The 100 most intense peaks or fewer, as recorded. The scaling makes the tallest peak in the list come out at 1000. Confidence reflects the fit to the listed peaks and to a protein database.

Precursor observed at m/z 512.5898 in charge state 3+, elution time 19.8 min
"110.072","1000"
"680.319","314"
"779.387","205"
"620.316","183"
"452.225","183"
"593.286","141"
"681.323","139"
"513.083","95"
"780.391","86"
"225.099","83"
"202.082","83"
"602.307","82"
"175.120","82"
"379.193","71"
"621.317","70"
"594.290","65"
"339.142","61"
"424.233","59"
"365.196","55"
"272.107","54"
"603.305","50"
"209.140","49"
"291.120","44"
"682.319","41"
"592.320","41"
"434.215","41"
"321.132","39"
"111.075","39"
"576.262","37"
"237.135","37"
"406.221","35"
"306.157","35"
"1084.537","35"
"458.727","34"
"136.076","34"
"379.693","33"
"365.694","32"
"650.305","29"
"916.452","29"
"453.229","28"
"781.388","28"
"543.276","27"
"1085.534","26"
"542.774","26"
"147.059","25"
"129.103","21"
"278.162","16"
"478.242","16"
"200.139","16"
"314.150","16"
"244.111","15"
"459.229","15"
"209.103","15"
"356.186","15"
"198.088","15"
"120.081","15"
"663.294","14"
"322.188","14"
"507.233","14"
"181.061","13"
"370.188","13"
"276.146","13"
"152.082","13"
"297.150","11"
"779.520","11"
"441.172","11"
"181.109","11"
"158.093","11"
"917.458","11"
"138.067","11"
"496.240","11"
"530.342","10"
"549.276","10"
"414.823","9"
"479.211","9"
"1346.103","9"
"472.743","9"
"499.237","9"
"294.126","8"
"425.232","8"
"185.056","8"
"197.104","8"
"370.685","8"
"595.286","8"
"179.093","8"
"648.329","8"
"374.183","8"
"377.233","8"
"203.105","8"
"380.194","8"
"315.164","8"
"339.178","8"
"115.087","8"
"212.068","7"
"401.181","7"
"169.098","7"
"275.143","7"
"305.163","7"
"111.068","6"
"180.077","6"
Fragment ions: 110.072 -> imm H | 111.075 -> imm H iso1 | 120.081 -> imm F | 158.093 -> y1-NH3+ | 169.098 -> int. PA | 175.120 -> y1+ | 181.109 -> int. AH-CO | 197.104 -> a2+ | 202.082 -> int. SN | 209.103 -> int. AH | 209.140 -> int. HV-CO | 225.099 -> b2+ | 237.135 -> int. HV | 244.111 -> int. PC(+71.04)-CO | 272.107 -> int. PC(+71.04) | 275.143 -> b5++ | 297.150 -> y4++ | 305.163 -> y2-NH3+ | 306.157 -> int. PAH | 321.132 -> b3-H2O+ | 322.188 -> y2+ | 339.142 -> b3+ | 370.188 -> b7-H2O++ | 379.193 -> b7++ | 379.693 -> b7++ iso1 | 380.194 -> b7++ iso2 | 424.233 -> a4+ | 425.232 -> a4+ iso1 | 434.215 -> b4-H2O+ | 452.225 -> b4+ | 453.229 -> b4+ iso1 | 458.727 -> y7++ | 459.229 -> y7++ iso1 | 479.211 -> y3-NH3+ | 496.240 -> y3+ | 542.774 -> y9++ | 543.276 -> y9++ iso1 | 549.276 -> b5+ | 576.262 -> y4-NH3+ | 592.320 -> a6+ | 593.286 -> y4+ | 594.290 -> y4+ iso1 | 602.307 -> b6-H2O+ | 603.305 -> b6-H2O+ iso1 | 620.316 -> b6+ | 621.317 -> b6+ iso1 | 663.294 -> y5-NH3+ | 680.319 -> y5+ | 681.323 -> y5+ iso1 | 779.387 -> y6+ | 780.391 -> y6+ iso1 | 781.388 -> y6+ iso2 | 916.452 -> y7+ | 917.458 -> y7+ iso1 | 1084.537 -> y9+ | 1085.534 -> y9+ iso1
Interpretation: HSNIPAHVSPC(+71.04)FR 90%
Calculated mass: 1534.7463 Da; Mass error: +0.8 ppm; Residues the ladder does not order: H1-S2

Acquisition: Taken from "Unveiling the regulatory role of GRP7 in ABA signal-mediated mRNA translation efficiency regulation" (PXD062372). Material from Arabidopsis thaliana was analysed. The study examines how abscisic acid signalling regulates mRNA translation efficiency in Arabidopsis through the RNA-binding proteins GRP7 and GRP8. In this proteomics part, FLAG-tagged ribosomal protein eL18 was immunoprecipitated from transgenic seedlings to identify ribosome-associated proteins, with wild-type Col-0 seedlings as the negative control. The protease used was trypsin. Precursors were fragmented using HCD.